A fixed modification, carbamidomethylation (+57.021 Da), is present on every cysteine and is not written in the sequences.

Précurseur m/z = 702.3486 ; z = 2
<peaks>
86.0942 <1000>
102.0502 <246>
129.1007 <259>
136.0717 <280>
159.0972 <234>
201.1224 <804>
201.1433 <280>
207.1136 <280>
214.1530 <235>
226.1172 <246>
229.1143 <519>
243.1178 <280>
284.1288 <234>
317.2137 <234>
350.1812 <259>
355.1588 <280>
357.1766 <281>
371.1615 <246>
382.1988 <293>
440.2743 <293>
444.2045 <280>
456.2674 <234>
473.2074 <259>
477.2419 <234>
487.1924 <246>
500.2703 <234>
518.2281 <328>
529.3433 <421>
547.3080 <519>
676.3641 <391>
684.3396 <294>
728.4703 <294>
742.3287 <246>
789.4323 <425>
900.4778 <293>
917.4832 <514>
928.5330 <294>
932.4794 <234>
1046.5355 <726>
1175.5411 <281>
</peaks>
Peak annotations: imm L/I = 86.09, a2 = 201.12, y9 = 1046.54, b2 = 229.11, y5 = 547.31, y8 = 917.48, y7 = 789.43, y6 = 676.36, y8-NH3 = 900.48, y1-H2O = 129.10, y3 = 317.21
What it could be:
  DLEEQIETELGK [very strong, 99%]
Mods: none; Error: -0.1 ppm; Intensity explained: 42%; Backbone bonds with an ion: 7 of 11; Protein match: Coiled-coil domain-containing protein 22 (CCDC22, O60826); Protein's organism: Homo sapiens; Neutral mass: 1402.683 Da

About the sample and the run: Species: Homo sapiens. Enzyme used for proteolysis: trypsin. Note that the instrument was TripleTOF 5600.